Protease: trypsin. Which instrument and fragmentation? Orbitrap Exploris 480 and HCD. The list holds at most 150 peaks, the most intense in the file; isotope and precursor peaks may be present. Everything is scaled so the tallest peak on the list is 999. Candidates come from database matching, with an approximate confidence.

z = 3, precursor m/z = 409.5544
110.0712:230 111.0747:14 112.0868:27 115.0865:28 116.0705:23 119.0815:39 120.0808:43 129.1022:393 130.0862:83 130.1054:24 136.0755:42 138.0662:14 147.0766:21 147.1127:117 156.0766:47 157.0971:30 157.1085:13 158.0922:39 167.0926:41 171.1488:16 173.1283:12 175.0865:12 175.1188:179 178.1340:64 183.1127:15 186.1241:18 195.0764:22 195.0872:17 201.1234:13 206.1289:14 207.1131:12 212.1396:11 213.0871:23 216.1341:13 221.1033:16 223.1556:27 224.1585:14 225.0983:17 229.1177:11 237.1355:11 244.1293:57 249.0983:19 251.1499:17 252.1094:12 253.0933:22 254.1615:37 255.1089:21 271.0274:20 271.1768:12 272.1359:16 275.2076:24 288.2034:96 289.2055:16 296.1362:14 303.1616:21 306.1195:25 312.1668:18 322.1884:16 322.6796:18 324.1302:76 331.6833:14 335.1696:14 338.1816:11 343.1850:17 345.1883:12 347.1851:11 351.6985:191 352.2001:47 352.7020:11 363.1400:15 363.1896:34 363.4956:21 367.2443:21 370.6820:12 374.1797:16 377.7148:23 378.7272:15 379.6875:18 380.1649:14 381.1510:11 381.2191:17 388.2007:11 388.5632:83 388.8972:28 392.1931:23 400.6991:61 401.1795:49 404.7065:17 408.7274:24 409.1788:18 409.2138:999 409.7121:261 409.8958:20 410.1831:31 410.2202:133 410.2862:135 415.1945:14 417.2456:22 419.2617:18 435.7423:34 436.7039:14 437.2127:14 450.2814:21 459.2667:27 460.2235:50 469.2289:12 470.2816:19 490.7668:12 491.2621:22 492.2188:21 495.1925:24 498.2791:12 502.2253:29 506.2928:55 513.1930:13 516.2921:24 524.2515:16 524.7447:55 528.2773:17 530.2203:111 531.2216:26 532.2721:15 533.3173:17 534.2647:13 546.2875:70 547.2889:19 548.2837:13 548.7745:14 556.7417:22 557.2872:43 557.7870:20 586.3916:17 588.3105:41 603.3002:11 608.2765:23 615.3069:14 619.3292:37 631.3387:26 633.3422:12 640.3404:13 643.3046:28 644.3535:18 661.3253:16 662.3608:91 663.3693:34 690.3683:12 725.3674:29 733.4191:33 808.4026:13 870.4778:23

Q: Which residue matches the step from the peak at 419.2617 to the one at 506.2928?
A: Gap: 87.0311 | Match: serine (S) | Residue mass: 87.0320

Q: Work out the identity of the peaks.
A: H immonium 110.07; H immonium isotope 111.07; y1-H2O+ 129.10; y1-NH3+ 130.09; y1-H2O+ isotope 130.11; y1+ 147.11; a2+ 201.12; b2+ 229.12; y2+ 275.21; y4+ 419.26; y8++ 435.74; y9-H2O++ 490.77; y9-NH3++ 491.26; y5+ 506.29; y10-H2O++ 548.28; y10-NH3++ 548.77; y10++ 557.29; y10++ isotope 557.79; b5+ 608.28; y7+ 733.42; y8+ 870.48

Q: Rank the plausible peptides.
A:
* LDQHNISGSKK (0.99)

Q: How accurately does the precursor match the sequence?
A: The error is -0.1 ppm, given a calculated m/z of 409.5544.

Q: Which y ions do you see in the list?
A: y1, y2, y4, y5, y7, y8 and y10.